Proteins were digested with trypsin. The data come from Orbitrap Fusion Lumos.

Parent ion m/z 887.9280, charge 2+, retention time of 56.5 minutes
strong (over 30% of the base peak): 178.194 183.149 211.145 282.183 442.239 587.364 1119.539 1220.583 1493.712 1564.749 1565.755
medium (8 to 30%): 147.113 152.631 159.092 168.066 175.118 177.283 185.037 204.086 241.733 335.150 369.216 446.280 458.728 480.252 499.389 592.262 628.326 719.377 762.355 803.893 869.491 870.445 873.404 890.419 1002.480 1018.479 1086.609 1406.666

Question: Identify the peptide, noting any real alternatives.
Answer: PLASWTTQQGIQEC[+57.0215]R
Conf.: 99%
Alternative assignments: n/a

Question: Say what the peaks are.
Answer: 159.092 is Imm-W, 175.118 is y1, 183.149 is a2, 211.145 is b2, 282.183 is b3, 335.150 is y2, 369.216 is b4, 592.262 is y4, 762.355 is y6, 873.404 is y7-NH3, 890.419 is y7, 1018.479 is y8, 1119.539 is y9, 1220.583 is y10, 1406.666 is y11, 1493.712 is y12, 1564.749 is y13, 1565.755 is y13 iso1

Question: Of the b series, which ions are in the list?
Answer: b2, b3 and b4.

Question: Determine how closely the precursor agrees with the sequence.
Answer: Compared with the calculated m/z (887.9307), the error amounts to -3.0 ppm.